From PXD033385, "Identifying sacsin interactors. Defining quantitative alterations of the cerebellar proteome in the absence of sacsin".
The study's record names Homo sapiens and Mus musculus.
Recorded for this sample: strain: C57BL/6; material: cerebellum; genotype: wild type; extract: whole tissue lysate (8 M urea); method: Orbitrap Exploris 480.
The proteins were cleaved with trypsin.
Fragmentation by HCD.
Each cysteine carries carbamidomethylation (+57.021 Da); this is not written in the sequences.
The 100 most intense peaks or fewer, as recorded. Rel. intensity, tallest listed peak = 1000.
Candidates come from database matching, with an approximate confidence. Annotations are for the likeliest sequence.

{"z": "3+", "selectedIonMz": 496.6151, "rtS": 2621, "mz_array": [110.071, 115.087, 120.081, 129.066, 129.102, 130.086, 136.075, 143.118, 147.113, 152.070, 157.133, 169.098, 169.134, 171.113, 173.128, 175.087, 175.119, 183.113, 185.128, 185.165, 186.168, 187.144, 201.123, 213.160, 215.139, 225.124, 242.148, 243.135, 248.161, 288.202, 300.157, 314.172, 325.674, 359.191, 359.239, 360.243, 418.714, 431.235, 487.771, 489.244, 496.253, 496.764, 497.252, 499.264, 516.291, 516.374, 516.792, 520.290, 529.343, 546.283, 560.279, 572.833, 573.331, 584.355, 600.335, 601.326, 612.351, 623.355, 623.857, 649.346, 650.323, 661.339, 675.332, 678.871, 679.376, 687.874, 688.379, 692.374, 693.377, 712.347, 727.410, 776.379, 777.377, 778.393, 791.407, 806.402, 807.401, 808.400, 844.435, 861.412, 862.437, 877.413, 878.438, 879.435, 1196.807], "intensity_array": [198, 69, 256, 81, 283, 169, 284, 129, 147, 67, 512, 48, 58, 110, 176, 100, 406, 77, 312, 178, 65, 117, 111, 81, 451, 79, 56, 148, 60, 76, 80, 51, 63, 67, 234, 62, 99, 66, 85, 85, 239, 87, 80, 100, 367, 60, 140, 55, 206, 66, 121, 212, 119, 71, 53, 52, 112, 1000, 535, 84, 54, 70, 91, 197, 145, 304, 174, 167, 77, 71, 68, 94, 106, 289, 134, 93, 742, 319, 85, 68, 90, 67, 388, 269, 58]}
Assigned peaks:
ion	m/z
y1 +R	175.12
y4 +TPF	520.29
y7^2+ +GQR	431.24
y8^2+ +I	487.77
y9^2+ +G	516.29
y10^2+ +L	572.83
y11^2+ +T	623.36
y12^2+ +E	687.87
b2 +LE	243.14
y7-NH3	844.44
y12-H2O^2+	678.87
b2-H2O	225.12
a2	215.14
imm. F	120.08
y9^2+ M+1	516.79
y10^2+ M+1	573.33
y11^2+ M+1	623.86
y12-H2O^2+ M+1	679.38
y12^2+ M+1	688.38
Interpretation: LETLGIGQRTPFR
P(correct): 99%
PTMs: none
Chemical formula: C66H110N20O19
Precursor mass error: -1.4 ppm
Cleavages seen: 8 of 12
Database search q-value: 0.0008